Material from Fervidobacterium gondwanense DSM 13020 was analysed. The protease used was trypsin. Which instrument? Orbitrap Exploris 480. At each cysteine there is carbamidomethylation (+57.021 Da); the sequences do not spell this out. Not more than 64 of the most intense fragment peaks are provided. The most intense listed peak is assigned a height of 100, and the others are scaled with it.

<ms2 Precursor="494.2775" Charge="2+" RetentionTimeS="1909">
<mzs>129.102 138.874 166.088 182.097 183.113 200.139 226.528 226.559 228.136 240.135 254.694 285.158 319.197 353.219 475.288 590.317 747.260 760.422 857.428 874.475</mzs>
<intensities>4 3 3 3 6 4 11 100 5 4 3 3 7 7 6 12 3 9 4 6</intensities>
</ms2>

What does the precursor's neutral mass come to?
It is 986.540 Da, since (m/z − 1.00728) × 2 gives that value.

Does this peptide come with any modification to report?
No, none.

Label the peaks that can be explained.
- 319.197: y3 +TAK
- 475.288: y5 +GV
- 590.317: y6 +D
- 760.422: y8 +GI
- 874.475: y9 +N
- 228.136: b2 +LN
- 285.158: b3 +G
- 129.102: y1-H2O
- 857.428: y9-NH3
- 200.139: a2

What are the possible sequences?
LNGIDGVTAK, confident

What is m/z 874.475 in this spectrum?
The peak at m/z 874.475 comes from y9, that is, the last 9 residues (NGIDGVTAK), charge 1+.

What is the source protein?
Iron-only hydrogenase system regulator (SAMN02745226_00758, A0A1M7SCU5), residues 74 to 83.